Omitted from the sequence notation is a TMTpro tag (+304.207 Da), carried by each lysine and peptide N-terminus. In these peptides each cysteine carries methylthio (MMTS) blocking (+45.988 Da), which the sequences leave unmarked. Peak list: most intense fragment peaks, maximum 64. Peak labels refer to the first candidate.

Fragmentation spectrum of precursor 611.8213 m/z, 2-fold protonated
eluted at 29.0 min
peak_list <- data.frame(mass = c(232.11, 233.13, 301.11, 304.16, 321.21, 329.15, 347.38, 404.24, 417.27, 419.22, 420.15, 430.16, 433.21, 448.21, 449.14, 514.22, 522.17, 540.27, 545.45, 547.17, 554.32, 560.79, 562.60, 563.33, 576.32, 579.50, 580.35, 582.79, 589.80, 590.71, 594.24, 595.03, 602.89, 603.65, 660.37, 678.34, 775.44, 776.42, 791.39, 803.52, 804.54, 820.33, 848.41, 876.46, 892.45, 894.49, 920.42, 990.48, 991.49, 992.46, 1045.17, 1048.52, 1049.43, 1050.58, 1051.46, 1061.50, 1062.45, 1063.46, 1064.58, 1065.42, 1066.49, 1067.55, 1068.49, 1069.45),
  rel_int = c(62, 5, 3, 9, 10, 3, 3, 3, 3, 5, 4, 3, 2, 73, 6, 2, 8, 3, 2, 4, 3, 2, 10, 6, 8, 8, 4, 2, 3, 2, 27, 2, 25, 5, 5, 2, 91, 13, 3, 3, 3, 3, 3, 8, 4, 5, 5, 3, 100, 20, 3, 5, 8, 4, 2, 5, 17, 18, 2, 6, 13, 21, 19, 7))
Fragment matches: y2 (232.11), y3-18 (329.15), b1 (419.22), y4-18 (430.16), y4 (448.21), y4 isotope (449.14), y5 (563.33), prec-18^2+ (602.89), b3 (660.37), b4 (775.44), b4 isotope (776.42), b5 (876.46), b6 (991.49), b6 isotope (992.46), b7 (1048.52)
Candidates, best first:
1. NQLDTN[+0.9840]GR (secure)
Precursor mass error: +0.5 ppm
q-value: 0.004
Protein match: Pericentriolar material 1 protein (PCM1, Q15154)
Residues: 1242-1249
Organism: Homo sapiens
Precursor neutral mass: 1221.628 Da
Order not fixed by the main ion series: Q2-L3

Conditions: The biological source of the sample is Homo sapiens. The study used BioID proximity labelling to identify proteins near the receptor tyrosine kinase ALK in neuroblastoma cells. Cells expressing inducible ALK-BirA* fusions were stimulated with ALKAL ligands with or without the ALK inhibitor lorlatinib. Biotinylated proteins were pulled down and quantified by TMT multiplexing. Conditions of this sample: strain: neuroblastoma cell line expressing inducible ALK-BirA*; material: cells; extract: streptavidin pull-down of biotinylated proteins. Proteolysis was carried out with trypsin. Note that the data were acquired on Orbitrap Fusion Lumos with CID fragmentation. Fragment m/z values are accurate only to about 0.5.